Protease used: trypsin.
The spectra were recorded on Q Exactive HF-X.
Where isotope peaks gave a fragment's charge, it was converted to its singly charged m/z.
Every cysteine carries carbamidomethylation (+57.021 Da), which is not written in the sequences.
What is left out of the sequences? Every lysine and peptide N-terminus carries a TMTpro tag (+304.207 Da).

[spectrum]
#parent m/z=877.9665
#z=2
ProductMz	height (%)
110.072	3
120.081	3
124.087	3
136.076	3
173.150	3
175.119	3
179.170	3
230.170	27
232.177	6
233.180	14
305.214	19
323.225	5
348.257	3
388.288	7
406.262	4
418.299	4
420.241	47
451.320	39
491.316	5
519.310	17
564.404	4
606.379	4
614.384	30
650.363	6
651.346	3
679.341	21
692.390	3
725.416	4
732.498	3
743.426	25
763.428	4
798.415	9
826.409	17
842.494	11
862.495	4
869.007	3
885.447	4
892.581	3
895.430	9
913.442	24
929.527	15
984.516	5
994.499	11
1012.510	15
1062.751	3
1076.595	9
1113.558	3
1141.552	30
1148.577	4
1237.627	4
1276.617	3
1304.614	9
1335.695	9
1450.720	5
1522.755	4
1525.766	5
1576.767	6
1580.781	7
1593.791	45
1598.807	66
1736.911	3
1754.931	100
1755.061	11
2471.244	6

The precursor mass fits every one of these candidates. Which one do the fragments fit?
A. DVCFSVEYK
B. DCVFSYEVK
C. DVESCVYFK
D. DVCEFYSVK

Answer: A (DVCFSVEYK).

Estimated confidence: 0.99
Fragment matches: precursor at 1754.931, b1 at 420.241, y1 at 451.320, b7 at 1141.552, y2 at 614.384, y3 at 743.426, b5 at 913.442, b3 at 679.341, cleaved tag at 305.214, b2 at 519.310, b4 at 826.409, y5 at 929.527, b6 at 1012.510, y4 at 842.494, b6-H2O at 994.499, b8 at 1304.614, y8 at 1335.695, y6 at 1076.595, a4 at 798.415, b5-H2O at 895.430, a6 at 984.516, a2 at 491.316, a5 at 885.447, y3-H2O at 725.416, Imm-Y at 136.076, a7 at 1113.558, a8 at 1276.617, a3 at 651.346, Imm-F at 120.081